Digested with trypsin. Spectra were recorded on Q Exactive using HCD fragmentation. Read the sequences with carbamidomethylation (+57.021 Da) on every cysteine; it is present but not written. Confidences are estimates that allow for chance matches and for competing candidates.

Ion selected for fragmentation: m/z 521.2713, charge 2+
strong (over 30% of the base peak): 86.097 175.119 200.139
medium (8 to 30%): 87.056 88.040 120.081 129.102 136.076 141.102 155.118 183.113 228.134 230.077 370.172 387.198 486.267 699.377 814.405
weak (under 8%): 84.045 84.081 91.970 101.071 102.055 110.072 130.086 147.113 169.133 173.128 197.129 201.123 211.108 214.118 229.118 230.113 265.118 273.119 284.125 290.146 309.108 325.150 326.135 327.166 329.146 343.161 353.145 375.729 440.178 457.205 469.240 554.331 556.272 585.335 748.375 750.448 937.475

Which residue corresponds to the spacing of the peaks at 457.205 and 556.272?
The gap comes to 99.067. The residue that fits is valine (V), residue mass 99.068.

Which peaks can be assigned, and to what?
y1 +R (175.119) | y2 +D (290.146) | y3 +P (387.198) | y4 +V (486.267) | y5 +V (585.335) | y6 +N (699.377) | y7 +D (814.405) | b2 +NI (228.134) | b3 +D (343.161) | b4 +N (457.205) | b5 +V (556.272) | y2-17 (273.119) | y3-17 (370.172) | y4-17 (469.240) | b2-17 (211.108) | b3-18 (325.150) | b3-17 (326.135) | b4-17 (440.178) | a1 (87.056) | a2 (200.139) | int. VP-28 (169.133) | int. VP (197.129) | int. ID-28 (201.123) | int. NV (214.118) | int. ID (229.118) | int. DN (230.077) | int. DNV (329.146) | immonium L/I (86.097) | immonium D (88.040)

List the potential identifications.
NIDNVVPDR [secure, 99%]

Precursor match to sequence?
The expected m/z is 521.2698, making the error +2.9 ppm.

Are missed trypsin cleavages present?
There are none.

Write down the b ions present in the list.
b2, b3, b4 and b5.

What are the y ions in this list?
y1, y2, y3, y4, y5, y6 and y7.